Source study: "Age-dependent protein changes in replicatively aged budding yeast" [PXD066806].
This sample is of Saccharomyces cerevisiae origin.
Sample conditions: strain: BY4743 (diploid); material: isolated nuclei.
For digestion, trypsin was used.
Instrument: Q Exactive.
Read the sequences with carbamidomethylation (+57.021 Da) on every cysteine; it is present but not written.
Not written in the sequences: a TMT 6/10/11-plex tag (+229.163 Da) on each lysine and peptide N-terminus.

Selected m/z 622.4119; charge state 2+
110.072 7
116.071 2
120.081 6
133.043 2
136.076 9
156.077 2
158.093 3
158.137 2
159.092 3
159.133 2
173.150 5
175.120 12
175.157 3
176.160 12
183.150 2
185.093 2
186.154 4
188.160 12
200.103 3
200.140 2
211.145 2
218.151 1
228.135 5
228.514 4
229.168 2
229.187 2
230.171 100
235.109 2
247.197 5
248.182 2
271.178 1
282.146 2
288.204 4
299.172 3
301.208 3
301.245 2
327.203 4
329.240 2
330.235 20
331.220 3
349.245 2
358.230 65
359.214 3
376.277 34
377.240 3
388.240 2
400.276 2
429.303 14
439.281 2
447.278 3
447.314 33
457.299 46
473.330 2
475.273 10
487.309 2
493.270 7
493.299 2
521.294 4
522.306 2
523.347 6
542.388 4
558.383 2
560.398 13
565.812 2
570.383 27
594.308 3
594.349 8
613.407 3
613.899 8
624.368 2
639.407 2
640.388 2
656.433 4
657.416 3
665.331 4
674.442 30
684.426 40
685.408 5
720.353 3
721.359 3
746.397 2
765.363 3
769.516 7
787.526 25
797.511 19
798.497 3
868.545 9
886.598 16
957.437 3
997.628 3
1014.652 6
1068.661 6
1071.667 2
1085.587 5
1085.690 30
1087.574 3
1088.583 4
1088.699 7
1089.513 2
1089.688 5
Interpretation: QVINIAK
Reliability: 99%
Theoretical neutral mass: 1242.8066 Da
Mass error: +2.2 ppm
Intensity explained: 64%
Bond coverage: 6 of 6
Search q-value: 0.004
Organism: Saccharomyces cerevisiae
Fragment assignments: internal IN-CO 200.14 | internal IN 228.14 | tag ion 230.17 | internal NIA 299.17 | internal VIN 327.20 | a1 330.24 | b1 358.23 | y1 376.28 | a2 429.30 | y2 447.31 | b2 457.30 | a3 542.39 | y3 560.40 | b3 570.38 | parent-H2O 2+ 613.41 | parent-NH3 2+ 613.90 | y4-H2O 656.43 | y4-NH3 657.42 | y4 674.44 | b4 684.43 | a5 769.52 | y5 787.53 | b5 797.51 | b6 868.55 | y6 886.60